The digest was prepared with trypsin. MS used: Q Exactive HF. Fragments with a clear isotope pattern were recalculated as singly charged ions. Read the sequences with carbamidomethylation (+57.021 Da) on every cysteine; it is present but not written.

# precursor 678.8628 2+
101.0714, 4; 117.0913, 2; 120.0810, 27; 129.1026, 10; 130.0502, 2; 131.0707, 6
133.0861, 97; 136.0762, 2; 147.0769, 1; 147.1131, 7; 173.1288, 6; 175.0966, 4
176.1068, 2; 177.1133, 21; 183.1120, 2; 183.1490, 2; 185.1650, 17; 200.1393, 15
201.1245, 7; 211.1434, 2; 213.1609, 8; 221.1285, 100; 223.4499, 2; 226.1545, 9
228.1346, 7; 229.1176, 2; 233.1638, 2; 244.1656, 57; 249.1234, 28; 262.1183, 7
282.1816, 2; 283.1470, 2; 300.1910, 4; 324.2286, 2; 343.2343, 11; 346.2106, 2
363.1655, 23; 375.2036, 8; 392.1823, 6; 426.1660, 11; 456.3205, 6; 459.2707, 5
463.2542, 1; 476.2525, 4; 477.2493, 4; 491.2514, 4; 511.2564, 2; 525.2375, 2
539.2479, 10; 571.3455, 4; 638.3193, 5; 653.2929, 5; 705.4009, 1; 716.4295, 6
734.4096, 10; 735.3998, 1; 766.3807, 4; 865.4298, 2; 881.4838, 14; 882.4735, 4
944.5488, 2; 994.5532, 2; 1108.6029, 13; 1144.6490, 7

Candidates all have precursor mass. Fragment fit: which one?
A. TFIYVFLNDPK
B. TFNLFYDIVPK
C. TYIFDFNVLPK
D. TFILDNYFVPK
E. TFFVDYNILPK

Choose B, TFNLFYDIVPK.

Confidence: secure
Marked peaks: 120.0810 [F immonium]; 129.1026 [y(1)-H2O]; 136.0762 [Y immonium]; 147.1131 [y(1)]; 185.1650 [int. IV-CO]; 200.1393 [int. NL-CO]; 201.1245 [int. DI-CO]; 213.1609 [int. IV]; 221.1285 [a(2)]; 226.1545 [y(2)-H2O]; 228.1346 [int. NL]; 229.1176 [int. DI]; 244.1656 [y(2)]; 249.1234 [b(2)]; 262.1183 [int. FN]; 343.2343 [y(3)]; 363.1655 [b(3)]; 375.2036 [int. FNL]; 392.1823 [int. YDI]; 426.1660 [int. FYD]; 456.3205 [y(4)]; 476.2525 [b(4)]; 491.2514 [int. YDIV]; 539.2479 [int. LFYD]; 571.3455 [y(5)]; 734.4096 [y(6)]; 881.4838 [y(7)]; 994.5532 [y(8)]; 1108.6029 [y(9)]